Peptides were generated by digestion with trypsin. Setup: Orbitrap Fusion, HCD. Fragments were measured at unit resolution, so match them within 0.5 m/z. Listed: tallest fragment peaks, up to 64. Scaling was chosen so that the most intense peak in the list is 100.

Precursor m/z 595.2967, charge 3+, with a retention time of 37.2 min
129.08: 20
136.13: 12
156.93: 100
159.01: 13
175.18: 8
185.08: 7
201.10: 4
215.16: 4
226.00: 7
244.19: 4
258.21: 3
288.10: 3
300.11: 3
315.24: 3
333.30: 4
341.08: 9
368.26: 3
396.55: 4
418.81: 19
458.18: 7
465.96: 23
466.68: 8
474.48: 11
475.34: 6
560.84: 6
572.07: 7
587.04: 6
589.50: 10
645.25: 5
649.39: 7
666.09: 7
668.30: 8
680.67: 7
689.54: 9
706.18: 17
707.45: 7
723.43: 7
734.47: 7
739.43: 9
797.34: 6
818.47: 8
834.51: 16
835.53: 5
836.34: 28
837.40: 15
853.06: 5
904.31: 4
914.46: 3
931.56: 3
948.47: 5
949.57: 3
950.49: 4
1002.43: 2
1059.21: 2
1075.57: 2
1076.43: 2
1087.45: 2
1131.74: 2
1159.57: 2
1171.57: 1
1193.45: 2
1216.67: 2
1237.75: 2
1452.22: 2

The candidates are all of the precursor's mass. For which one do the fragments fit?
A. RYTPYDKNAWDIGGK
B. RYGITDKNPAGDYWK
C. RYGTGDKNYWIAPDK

Option B: RYGITDKNPAGDYWK. Matching b and y ions: 2 for A, 14 for B and 1 for C.

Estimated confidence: 99%
Assignments:
m/z 333.30: y2
m/z 668.30: y5
m/z 739.43: y6
m/z 836.34: y7
m/z 418.81: y7^2+
m/z 950.49: y8
m/z 1193.45: y10
m/z 706.18: b6
m/z 834.51: b7
m/z 948.47: b8
m/z 474.48: b8^2+
m/z 315.24: y2-H2O
m/z 818.47: y7-H2O
m/z 465.96: b8-H2O^2+
m/z 129.08: a1 or y1-H2O
m/z 466.68: y8-H2O^2+ or b8-NH3^2+
m/z 589.50: precursor-H2O^3+
m/z 136.13: immonium Y
m/z 159.01: immonium W
m/z 835.53: b7 isotope
m/z 837.40: y7 isotope
m/z 949.57: b8 isotope